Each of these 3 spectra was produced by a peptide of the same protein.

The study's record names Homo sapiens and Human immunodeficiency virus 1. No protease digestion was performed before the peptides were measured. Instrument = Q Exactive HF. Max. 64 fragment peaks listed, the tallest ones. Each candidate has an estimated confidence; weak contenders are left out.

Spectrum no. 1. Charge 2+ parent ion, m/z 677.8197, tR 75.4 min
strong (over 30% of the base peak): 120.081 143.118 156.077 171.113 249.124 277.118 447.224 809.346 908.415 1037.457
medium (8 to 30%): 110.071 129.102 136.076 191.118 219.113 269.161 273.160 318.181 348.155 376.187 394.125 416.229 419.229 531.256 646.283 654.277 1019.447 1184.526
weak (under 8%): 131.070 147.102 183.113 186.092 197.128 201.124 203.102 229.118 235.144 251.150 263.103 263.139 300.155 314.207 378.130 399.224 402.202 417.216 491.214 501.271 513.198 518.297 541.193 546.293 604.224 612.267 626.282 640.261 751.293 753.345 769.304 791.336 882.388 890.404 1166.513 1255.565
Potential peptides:
- VAFEVYDDFLH, probability 0.99
Identified fragments:
120.081 → Imm-F
809.346 → y_6
908.415 → y_7
277.118 → internal-FE
156.077 → y_1
171.113 → b_2
249.124 → internal-FE-CO
143.118 → a_2
1037.457 → y_8
447.224 → b_4
646.283 → y_5
1184.526 → y_9
269.161 → y_2
376.187 → internal-FEV
318.181 → b_3
348.155 → internal-AFE
219.113 → internal-AF
110.071 → Imm-H
531.256 → y_4
416.229 → y_3
191.118 → internal-AF-CO
1019.447 → y_8-H2O
419.229 → a_4
136.076 → Imm-Y
394.125 → internal-YDD
1255.565 → y_10
541.193 → internal-YDDF
378.130 → internal-DDF
491.214 → internal-DDFL
791.336 → y_6-H2O
229.118 → internal-EV
201.124 → internal-EV-CO
890.404 → y_7-H2O
546.293 → b_5
518.297 → a_5
235.144 → internal-VY-CO
251.150 → y_2-H2O
1166.513 → y_9-H2O
263.103 → internal-DF
263.139 → internal-VY

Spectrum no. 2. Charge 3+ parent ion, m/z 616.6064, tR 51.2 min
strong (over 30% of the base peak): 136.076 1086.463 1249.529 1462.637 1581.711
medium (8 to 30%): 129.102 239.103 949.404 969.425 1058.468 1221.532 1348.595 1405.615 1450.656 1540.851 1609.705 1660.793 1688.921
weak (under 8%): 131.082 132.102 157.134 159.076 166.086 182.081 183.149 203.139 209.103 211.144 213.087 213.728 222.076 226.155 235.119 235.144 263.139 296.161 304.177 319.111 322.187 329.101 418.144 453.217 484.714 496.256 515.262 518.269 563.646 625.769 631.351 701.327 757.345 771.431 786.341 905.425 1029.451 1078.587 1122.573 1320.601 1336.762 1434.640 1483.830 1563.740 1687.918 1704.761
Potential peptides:
- RYYSSEYHYVGGFYG, probability 0.99
Identified fragments:
136.076 → Imm-Y
1086.463 → b_8
1462.637 → b_12
1249.529 → b_9
1581.711 → a_13
1348.595 → b_10
949.404 → b_7
239.103 → y_2
1405.615 → b_11
1609.705 → b_13
1058.468 → a_8
1221.532 → a_9
235.144 → internal-YV-CO
1320.601 → a_10
786.341 → b_6
1434.640 → a_12
263.139 → internal-YV

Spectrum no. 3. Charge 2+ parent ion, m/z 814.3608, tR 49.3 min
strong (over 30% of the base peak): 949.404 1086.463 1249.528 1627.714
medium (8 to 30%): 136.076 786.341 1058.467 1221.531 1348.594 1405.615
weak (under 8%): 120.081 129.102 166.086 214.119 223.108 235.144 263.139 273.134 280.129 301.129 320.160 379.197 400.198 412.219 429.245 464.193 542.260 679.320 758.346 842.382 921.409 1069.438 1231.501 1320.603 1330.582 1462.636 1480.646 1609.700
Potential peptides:
- RYYSSEYHYVGGF, probability 0.99
Identified fragments:
1086.463 → b_8
1249.528 → b_9
1627.714 → p
949.404 → b_7
1348.594 → b_10
1058.467 → a_8
1221.531 → a_9
786.341 → b_6
1405.615 → b_11
136.076 → Imm-Y
1320.603 → a_10
1462.636 → b_12
235.144 → internal-YV-CO
679.320 → y_6
280.129 → y_3
263.139 → internal-YV
301.129 → internal-YH
542.260 → y_5
921.409 → a_7
166.086 → y_1
379.197 → y_4
223.108 → y_2
1069.438 → b_8-NH3
842.382 → y_7
273.134 → internal-YH-CO
120.081 → Imm-F
464.193 → internal-YHY
758.346 → a_6
214.119 → internal-VGG
320.160 → internal-YVG
400.198 → internal-HYV
1330.582 → b_10-H2O

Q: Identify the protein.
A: Dipeptidyl peptidase 1 (CTSC, P53634, Homo sapiens).

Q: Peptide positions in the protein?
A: RYYSSEYHYVGGF (339-351), RYYSSEYHYVGGFYG (339-353), VAFEVYDDFLH (372-382).

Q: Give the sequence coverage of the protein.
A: 6% (26 of 463 residues).